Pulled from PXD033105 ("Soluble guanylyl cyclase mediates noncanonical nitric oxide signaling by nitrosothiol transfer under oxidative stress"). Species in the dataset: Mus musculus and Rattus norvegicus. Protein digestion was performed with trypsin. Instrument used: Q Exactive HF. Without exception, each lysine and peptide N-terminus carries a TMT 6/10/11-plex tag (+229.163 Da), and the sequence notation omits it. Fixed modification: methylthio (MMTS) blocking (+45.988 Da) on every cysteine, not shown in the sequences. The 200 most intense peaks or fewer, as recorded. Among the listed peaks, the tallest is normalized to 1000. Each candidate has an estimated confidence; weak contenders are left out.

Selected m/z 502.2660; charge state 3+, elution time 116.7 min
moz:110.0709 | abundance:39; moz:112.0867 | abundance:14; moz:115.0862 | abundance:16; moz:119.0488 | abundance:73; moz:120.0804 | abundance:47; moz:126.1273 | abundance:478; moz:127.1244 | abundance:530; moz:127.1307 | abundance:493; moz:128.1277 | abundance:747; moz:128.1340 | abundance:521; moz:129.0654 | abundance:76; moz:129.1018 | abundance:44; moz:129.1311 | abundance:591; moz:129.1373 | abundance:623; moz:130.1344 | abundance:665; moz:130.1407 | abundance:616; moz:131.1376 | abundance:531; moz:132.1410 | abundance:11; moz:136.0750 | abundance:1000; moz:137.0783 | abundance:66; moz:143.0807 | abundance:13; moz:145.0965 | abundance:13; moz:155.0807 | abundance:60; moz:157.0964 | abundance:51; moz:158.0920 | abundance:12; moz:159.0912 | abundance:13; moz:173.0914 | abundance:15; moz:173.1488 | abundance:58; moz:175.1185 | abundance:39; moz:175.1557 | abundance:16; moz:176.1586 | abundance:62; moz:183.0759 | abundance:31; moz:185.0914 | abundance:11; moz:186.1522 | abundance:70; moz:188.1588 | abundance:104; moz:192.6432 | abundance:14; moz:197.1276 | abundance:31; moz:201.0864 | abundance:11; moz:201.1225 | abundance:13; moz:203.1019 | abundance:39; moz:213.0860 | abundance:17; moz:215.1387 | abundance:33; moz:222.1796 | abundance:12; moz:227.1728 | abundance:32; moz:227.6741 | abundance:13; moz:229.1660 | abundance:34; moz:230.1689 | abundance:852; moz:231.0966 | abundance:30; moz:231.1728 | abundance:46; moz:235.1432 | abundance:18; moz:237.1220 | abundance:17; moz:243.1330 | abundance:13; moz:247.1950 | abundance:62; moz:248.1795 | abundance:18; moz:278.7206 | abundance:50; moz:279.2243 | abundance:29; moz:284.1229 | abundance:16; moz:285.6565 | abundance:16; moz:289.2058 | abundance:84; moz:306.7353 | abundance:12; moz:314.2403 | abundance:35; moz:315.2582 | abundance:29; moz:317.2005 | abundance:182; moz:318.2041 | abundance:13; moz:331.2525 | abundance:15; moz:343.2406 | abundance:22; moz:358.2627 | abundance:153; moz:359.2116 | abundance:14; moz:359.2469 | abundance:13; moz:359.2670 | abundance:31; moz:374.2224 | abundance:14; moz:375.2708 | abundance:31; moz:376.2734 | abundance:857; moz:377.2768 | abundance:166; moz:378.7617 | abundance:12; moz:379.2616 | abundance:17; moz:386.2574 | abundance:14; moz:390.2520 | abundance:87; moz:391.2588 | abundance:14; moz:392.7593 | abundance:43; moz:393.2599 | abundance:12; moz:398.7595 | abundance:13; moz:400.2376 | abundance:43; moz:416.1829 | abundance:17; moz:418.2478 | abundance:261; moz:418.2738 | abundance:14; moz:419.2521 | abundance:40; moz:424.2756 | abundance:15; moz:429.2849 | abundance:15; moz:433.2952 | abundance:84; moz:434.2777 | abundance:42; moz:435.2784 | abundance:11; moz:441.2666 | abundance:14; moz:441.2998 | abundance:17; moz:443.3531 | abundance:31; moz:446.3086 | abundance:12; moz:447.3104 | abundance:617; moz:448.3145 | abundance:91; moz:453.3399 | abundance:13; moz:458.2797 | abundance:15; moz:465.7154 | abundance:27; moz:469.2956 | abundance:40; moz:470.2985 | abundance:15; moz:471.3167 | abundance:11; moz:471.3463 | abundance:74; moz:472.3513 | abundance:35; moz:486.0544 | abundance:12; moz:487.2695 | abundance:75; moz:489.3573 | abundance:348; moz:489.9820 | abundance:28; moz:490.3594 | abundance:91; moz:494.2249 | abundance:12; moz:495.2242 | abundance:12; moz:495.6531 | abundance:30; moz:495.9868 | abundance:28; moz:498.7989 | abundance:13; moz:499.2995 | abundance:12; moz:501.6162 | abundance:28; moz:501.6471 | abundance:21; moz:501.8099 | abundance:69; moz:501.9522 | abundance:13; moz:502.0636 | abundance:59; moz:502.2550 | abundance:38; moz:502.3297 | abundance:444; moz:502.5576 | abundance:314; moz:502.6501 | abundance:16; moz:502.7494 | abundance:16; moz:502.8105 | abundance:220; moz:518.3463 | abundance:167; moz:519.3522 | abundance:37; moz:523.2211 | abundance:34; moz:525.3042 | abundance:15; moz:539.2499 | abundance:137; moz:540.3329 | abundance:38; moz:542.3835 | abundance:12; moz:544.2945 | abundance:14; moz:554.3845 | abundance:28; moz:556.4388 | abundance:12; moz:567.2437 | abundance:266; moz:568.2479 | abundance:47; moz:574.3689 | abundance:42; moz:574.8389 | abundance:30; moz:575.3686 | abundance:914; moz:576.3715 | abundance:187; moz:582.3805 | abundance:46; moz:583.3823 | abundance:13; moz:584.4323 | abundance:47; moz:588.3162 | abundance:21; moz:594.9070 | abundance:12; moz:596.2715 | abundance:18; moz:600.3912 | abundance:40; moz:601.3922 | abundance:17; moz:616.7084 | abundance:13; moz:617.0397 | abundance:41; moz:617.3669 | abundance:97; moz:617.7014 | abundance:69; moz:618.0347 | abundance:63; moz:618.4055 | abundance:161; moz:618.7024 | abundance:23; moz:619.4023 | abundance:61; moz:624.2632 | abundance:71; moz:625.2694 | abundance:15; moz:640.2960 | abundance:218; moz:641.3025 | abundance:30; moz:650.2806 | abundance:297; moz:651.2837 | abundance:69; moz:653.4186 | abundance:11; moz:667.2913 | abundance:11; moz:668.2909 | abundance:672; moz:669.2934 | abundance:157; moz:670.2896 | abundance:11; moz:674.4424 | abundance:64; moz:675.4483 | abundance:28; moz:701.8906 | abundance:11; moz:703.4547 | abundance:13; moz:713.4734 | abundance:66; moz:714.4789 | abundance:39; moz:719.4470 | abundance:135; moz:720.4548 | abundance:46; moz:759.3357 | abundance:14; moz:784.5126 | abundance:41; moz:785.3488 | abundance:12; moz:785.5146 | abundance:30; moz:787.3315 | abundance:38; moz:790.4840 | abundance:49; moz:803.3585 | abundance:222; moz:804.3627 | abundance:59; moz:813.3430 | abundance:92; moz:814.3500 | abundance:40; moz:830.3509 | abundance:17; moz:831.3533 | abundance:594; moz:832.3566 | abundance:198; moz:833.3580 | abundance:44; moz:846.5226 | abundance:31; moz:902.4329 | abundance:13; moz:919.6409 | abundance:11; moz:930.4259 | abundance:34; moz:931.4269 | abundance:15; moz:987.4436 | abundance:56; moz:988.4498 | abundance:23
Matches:
  STCTYVGAAK (confidence 99%)
PTMs: only the fixed ones | Molecular formula: C59[13C]8H111N13[15N]2O19S2 | Share of listed intensity explained: 73% | Measured neutral mass: 1503.776 Da | Order not shown by the fragments: none
Annotation: 115.09 (int(AA-CO)) | 126.13 (tag reporter) | 127.12 (tag reporter) | 127.13 (tag reporter) | 128.13 (tag reporter) | 128.13 (tag reporter) | 129.07 (int(GA)) | 129.10 (int(VG-CO)) | 129.13 (tag reporter) | 129.14 (tag reporter) | 130.13 (tag reporter) | 130.14 (tag reporter) | 131.14 (tag reporter) | 132.14 (tag reporter+i) | 136.08 (imm Y) | 137.08 (imm Y+i) | 143.08 (int(AA)) | 157.10 (int(VG)) | 230.17 (cleaved tag) | 231.17 (cleaved tag+i) | 289.21 (a1) | 317.20 (b1) | 318.20 (b1+i) | 358.26 (y1-H2O) | 359.25 (y1-NH3) | 359.27 (y1-H2O+i) | 376.27 (y1) | 377.28 (y1+i) | 390.25 (a2) | 391.26 (a2+i) | 400.24 (b2-H2O) | 418.25 (b2) | 419.25 (b2+i) | 447.31 (y2) | 448.31 (y2+i) | 518.35 (y3) | 519.35 (y3+i) | 539.25 (a3) | 567.24 (b3) | 568.25 (b3+i) | 575.37 (y4) | 576.37 (y4+i) | 640.30 (a4) | 641.30 (a4+i) | 650.28 (b4-H2O) | 651.28 (b4-H2O+i) | 668.29 (b4) | 669.29 (b4+i) | 674.44 (y5) | 675.45 (y5+i) | 803.36 (a5) | 804.36 (a5+i) | 813.34 (b5-H2O) | 814.35 (b5-H2O+i) | 831.35 (b5) | 832.36 (b5+i) | 833.36 (b5+2i) | 930.43 (b6) | 931.43 (b6+i) | 987.44 (b7) | 988.45 (b7+i)